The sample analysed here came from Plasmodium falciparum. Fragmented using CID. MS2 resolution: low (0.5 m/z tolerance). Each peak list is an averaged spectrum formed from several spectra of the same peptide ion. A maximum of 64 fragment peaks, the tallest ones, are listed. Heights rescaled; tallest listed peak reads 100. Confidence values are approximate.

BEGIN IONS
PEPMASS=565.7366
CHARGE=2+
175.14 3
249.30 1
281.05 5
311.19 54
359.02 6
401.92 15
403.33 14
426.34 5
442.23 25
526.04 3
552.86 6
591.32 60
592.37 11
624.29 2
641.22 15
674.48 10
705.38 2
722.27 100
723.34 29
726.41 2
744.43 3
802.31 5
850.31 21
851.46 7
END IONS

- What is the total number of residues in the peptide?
  9 residues in total.

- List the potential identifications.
  S[Phospho]IQMTSNNR 0.99

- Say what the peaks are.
  y6 at 722.27; y5 at 591.32; b3-H3PO4 at 311.19; y6 isotope at 723.34; b4-H3PO4 at 442.23; y7 at 850.31; b5 at 641.22; y3 at 403.33; y5 isotope at 592.37; y7 isotope at 851.46; b2 at 281.05; b7-H3PO4 at 744.43; y1 at 175.14; y6-NH3 at 705.38; b5-NH3 at 624.29

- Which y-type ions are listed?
  y1, y3, y5, y6 and y7.

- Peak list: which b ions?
  b2 and b5.